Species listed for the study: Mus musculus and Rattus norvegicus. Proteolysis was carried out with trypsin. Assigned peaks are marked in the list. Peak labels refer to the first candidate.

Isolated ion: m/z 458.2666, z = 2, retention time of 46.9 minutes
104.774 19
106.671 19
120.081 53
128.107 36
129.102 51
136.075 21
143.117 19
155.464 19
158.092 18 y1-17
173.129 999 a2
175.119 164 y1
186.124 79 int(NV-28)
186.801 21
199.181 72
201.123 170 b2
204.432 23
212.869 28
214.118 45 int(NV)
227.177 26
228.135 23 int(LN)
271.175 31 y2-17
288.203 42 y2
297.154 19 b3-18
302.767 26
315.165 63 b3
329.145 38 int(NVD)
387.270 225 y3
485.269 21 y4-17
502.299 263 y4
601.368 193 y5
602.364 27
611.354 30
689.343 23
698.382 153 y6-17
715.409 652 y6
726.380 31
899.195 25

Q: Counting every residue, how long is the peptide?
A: Residues: 8.

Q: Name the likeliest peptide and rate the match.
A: SLNVDVLR (99%)